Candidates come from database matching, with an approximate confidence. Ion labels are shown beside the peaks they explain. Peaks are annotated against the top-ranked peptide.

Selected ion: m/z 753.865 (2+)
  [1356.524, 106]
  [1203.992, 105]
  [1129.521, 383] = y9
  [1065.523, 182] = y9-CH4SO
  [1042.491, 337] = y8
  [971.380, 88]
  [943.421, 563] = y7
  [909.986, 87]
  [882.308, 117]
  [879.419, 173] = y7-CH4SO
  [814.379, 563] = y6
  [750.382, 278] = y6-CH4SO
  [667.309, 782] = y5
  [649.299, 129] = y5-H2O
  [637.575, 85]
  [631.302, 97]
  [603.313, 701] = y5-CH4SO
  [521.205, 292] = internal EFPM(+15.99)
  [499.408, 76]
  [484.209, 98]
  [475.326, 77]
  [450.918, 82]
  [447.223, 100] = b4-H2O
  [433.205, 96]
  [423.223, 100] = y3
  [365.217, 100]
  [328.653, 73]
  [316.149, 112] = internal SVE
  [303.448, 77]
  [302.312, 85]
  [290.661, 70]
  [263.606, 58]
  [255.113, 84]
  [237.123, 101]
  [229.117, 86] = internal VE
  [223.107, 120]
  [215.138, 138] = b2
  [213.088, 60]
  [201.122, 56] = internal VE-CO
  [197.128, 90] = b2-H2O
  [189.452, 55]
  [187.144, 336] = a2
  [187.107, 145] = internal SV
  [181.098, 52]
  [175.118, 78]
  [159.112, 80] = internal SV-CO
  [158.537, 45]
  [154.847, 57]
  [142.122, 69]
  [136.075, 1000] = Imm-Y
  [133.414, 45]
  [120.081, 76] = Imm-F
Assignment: LTYSVEFPM(+15.99)FEK (near certain)
Mods: oxidation on M9; Monoisotopic mass: 1505.7112 Da; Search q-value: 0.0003; Source protein: Glutathione peroxidase (THSYN_12240, A0A2K8U7Y0); Species: Candidatus Thiodictyon; Precursor neutral mass: 1505.715 Da; Order not shown by the fragments: L1-T2, P8-M9, F10-K12

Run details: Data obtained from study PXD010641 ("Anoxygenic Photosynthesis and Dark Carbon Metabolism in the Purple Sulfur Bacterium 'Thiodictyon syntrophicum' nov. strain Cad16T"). The sample comes from Candidatus Thiodictyon syntrophicum str. Cad16. Sample details: strain: Cad16T; genome: GCA_002813775.1; material: cells from in situ dialysis bag culture; medium: autotrophic Pfennig's medium II; setting: Lake Cadagno chemocline, in situ. The digest was prepared with trypsin. Acquired on Q Exactive with HCD.